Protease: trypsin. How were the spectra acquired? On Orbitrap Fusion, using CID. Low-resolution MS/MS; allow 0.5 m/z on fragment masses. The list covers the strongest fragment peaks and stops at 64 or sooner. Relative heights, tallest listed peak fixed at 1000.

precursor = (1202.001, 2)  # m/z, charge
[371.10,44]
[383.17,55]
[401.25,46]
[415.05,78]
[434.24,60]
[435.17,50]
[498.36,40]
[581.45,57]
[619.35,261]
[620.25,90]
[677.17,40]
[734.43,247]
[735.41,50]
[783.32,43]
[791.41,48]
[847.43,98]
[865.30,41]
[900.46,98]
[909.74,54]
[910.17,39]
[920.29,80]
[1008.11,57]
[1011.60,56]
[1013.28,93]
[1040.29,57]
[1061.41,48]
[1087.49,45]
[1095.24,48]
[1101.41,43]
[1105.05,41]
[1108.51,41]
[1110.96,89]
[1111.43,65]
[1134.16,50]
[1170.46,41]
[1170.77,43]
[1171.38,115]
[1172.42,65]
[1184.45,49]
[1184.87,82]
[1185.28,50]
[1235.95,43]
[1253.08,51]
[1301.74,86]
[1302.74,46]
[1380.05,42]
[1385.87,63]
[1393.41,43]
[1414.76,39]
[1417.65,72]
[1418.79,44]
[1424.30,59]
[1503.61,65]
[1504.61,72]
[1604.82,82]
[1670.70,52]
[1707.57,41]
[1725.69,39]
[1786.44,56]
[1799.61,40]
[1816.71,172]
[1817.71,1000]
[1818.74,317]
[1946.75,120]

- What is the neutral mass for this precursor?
  Mass (neutral) 2401.987 Da, computed as (m/z − 1.00728) × 2.

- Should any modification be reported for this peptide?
  Modified: yes (carbamidomethylation on C12 and carbamidomethylation on C18).

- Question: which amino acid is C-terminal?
  R, arginine.

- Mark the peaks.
  434.24 [y(3)+] | 619.35 [y(5)+] | 620.25 [y(5)+ 13C] | 734.43 [y(6)+] | 735.41 [y(6)+ 13C] | 847.43 [y(7)+] | 900.46 [b(8)+] | 1170.46 [y(9)+] | 1301.74 [y(10)+] | 1302.74 [y(10)+ 13C] | 1503.61 [y(12)+] | 1504.61 [y(12)+ 13C] | 1604.82 [y(13)+] | 1816.71 [y(15)+]

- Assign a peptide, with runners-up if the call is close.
  1. LAWSEPDTSDMC[Carbamidomethyl]YIDGQC[Carbamidomethyl]VR (very strong, 99%)

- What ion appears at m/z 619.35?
  mz=619.35; ion=y(5)+; description=the last 5 residues (GQCVR), charge 1+